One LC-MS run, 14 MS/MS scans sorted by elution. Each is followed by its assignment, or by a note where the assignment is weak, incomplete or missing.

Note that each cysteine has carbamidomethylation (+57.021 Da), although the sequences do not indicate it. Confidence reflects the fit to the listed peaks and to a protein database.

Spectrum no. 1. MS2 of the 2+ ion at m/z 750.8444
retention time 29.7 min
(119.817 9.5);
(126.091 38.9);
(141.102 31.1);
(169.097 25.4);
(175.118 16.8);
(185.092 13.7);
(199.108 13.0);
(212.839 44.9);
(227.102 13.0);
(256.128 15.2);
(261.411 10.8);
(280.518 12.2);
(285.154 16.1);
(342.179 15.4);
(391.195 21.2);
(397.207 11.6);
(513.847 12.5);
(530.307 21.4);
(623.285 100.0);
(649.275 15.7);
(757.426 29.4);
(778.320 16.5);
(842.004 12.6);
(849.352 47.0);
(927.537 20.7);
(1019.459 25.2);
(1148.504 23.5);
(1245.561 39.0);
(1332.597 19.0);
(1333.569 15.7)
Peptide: APSPEK[+42.0106]AEEESER, 99%
Intensity explained: 69%
Organism: Mus musculus
Precursor neutral mass: 1499.674 Da
Interpreted peaks:
y10²⁺ 623.285
y7 849.352
y10 1245.561
immonium K(ac)-NH3 126.091
a2 141.102
b2 169.097
y8 1019.459
y9 1148.504
y3 391.195
y11 1332.597
y1 175.118
y6 778.320
y5 649.275
b3 256.128
int(PS) 185.092
int(PE-CO) 199.108
int(PE) 227.102
int(PEK[+42.0106]) 397.207

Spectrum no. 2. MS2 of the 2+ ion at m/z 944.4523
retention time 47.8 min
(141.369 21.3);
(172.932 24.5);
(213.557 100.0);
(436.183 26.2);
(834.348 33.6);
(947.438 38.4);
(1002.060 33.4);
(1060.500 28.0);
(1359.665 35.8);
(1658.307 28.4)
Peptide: SGQQEGAK[+42.0106]LLCGGGAAADR, 60%
Precursor neutral mass: 1886.890 Da
Interpreted peaks:
y10 947.438
y9 834.348
y11 1060.500

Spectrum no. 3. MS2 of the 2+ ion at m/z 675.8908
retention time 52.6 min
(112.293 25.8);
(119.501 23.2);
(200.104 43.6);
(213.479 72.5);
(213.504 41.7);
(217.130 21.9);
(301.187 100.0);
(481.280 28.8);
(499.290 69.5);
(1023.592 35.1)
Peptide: GAAQAK[+42.0106]ALVPTPGK, 60%
Precursor neutral mass: 1349.767 Da
Interpreted peaks:
y3 301.187
y5 499.290
b3 200.104
y5-H2O 481.280

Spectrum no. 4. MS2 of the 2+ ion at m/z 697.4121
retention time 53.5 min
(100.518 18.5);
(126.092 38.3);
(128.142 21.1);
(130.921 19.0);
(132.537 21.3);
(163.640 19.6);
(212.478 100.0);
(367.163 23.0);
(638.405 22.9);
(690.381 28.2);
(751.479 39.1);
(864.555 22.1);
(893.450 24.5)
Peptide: QTATQLLK[+42.0106]LAHK, 85%; or QTATQLLKLAHK[+42.0106], 5%
Intensity explained: 31%
Organism: Mus musculus
Precursor neutral mass: 1392.810 Da
Interpreted peaks under the best match:
y6 751.479
immonium K(ac)-NH3 126.092
y5 638.405
y7 864.555

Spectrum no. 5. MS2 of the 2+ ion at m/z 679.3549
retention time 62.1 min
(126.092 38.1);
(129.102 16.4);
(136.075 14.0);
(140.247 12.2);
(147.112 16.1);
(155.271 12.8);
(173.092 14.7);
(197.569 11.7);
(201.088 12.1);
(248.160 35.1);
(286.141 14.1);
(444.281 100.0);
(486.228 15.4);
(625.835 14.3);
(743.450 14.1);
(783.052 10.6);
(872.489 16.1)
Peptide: AEDK[+42.0106]EWIPVTK, 99%
Intensity explained: 79%
Organism: Mus musculus
Precursor neutral mass: 1356.695 Da
Interpreted peaks:
y4 444.281
immonium K(ac)-NH3 126.092
y2 248.160
y1-H2O 129.102
y7 872.489
y1 147.112
b4 486.228
a2 173.092
int(DK[+42.0106]) 286.141
y6 743.450
b2 201.088

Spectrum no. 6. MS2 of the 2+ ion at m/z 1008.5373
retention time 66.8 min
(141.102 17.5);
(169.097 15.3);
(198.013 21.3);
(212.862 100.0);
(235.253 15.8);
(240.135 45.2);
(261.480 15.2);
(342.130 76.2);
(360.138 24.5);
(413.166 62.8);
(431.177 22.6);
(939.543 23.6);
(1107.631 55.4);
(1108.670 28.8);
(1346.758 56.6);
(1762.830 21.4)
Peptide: [+42.0106]-SETAPAAPAAPAPVEKTPVK[+42.0106], 60%; or [+42.0106]-SETAPAAPAAPAPVEK[+42.0106]TPVK, 25%
Organism: Mus musculus
Precursor neutral mass: 2015.060 Da
Interpreted peaks under the best match:
b3-H2O 342.130
b4-H2O 413.166
y13 1346.758
y10 1107.631
int(APA) 240.135
b3 360.138
y8 939.543
b4 431.177
int(AP-CO) 141.102
int(AP) 169.097

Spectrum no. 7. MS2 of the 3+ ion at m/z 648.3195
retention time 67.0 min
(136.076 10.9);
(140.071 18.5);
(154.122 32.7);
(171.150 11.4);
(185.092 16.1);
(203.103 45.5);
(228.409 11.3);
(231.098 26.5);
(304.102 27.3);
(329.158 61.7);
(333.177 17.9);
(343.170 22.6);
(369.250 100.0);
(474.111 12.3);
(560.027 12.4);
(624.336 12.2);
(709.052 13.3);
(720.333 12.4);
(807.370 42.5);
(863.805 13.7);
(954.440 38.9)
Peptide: TESTVK[+42.0106]TTVFSCNLGEK, 90%
Intensity explained: 33%
Organism: Mus musculus
Precursor neutral mass: 1941.937 Da
Interpreted peaks:
a2 203.103
y7 807.370
y8 954.440
b2 231.098
y3 333.177
y6 720.333

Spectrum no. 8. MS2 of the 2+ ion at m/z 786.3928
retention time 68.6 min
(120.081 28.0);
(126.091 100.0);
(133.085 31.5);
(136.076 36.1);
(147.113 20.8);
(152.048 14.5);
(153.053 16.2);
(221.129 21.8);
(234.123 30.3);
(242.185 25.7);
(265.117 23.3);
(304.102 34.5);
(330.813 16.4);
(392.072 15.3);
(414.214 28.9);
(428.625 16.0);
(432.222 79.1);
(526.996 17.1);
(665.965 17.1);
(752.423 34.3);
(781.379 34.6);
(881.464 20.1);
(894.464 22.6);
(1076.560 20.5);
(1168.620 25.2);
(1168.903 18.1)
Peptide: NFK[+42.0106]VM[+15.9949]IYQDEVK, 90%
Intensity explained: 54%
Organism: Mus musculus
Precursor neutral mass: 1570.771 Da
Interpreted peaks:
immonium K(ac)-NH3 126.091
b3 432.222
immonium Y 136.076
y6 781.379
a2 234.123
b3-H2O 414.214
immonium F 120.081
y7 894.464
y1 147.113
y9-CH4SO 1076.560

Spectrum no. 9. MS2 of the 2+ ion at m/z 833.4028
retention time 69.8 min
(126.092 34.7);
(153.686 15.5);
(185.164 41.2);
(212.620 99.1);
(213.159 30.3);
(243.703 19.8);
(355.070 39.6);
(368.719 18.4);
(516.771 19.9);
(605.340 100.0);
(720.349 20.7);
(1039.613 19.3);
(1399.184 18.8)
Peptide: LVMEDGK[+42.0106]MDPVAYR, 60%
Precursor neutral mass: 1664.791 Da
Interpreted peaks:
y5 605.340
a2 185.164
immonium K(ac)-NH3 126.092
b2 213.159

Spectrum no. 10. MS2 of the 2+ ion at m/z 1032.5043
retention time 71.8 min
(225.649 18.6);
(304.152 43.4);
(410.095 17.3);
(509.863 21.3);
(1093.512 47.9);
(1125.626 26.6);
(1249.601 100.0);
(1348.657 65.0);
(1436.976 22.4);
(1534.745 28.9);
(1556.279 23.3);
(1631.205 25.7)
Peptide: GTNTGVWVGVSGSEASEALSR, 60%
Precursor neutral mass: 2062.994 Da
Interpreted peaks:
y13 1249.601
y14 1348.657
y11 1093.512
y15 1534.745

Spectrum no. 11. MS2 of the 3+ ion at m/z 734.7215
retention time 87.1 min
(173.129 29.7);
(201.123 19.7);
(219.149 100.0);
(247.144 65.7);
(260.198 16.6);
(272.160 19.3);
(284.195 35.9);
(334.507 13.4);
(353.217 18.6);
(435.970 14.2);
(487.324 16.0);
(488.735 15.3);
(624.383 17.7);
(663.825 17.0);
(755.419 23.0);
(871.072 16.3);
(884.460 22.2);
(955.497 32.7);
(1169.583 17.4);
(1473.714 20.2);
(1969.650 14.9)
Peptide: FVIK[+42.0106]TVSSEDVAEMHNILK, 90%
Intensity explained: 76%
Organism: Mus musculus
Precursor neutral mass: 2201.143 Da
Interpreted peaks:
a2 219.149
b2 247.144
int(IK[+42.0106]) 284.195
y8 955.497
int(TV-CO) 173.129
y6 755.419
y7 884.460
int(TV) 201.123
int(K[+42.0106]T) 272.160
y5 624.383
y10 1169.583
y2 260.198
y4 487.324

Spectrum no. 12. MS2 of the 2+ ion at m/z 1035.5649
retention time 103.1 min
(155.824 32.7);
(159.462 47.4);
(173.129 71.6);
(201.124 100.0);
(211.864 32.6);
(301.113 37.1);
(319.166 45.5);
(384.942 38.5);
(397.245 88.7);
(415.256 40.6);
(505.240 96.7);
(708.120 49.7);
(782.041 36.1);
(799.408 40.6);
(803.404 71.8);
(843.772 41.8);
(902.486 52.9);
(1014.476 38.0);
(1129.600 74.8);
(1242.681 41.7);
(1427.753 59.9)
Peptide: SIITLDGGALVQVQK[+42.0106]WDGK, 98%
Intensity explained: 69%
Organism: Mus musculus
Precursor neutral mass: 2069.115 Da
Interpreted peaks:
b2 201.124
y4 505.240
b4-H2O 397.245
y9 1129.600
y6 803.404
a2 173.129
y13 1427.753
y7 902.486
y3 319.166
y10 1242.681
b4 415.256
int(DGGA) 301.113

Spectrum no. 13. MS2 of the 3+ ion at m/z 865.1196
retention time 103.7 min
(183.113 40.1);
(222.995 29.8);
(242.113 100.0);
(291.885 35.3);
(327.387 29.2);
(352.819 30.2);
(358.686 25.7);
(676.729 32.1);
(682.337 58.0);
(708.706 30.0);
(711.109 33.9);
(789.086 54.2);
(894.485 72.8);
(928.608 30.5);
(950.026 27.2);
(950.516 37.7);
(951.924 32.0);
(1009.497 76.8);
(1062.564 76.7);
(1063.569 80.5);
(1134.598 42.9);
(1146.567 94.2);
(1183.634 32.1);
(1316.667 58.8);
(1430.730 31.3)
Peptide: LDPGSPELQQVLK[+42.0106]HDLVMNVYR, 90%
Intensity explained: 51%
Organism: Mus musculus
Precursor neutral mass: 2592.337 Da
Interpreted peaks:
int(PGS) 242.113
y9 1146.567
y8 1009.497
y17²⁺ 1062.564
y7 894.485
y10 1316.667
y5 682.337
y19²⁺ 1134.598
b13-NH3 1430.730

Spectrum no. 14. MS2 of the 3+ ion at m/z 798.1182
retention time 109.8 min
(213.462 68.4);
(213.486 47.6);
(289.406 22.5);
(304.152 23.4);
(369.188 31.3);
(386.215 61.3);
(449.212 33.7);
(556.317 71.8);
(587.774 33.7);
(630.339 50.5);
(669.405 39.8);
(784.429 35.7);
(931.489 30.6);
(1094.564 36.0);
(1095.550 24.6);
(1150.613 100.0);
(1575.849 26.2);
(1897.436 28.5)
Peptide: LILPHVDVQLK[+42.0106]YFDLGLPNR, 80%; or [+42.0106]-LILPHVDVQLKYFDLGLPNR, 10%
Organism: Mus musculus
Precursor neutral mass: 2391.333 Da
Interpreted peaks under the best match:
y5 556.317
y3 386.215
y6 669.405
y9 1094.564
y7 784.429
int(PHVD) 449.212
y3-NH3 369.188
y8 931.489

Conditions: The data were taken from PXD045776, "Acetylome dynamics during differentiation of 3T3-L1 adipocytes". Origin (species): Mus musculus. The sample: strain: 3T3-L1; material: differentiating adipocyte cells; extract: acetyl-lysine peptide immunoaffinity enrichment. Cleavage enzyme: trypsin. MS/MS acquired on Q Exactive HF.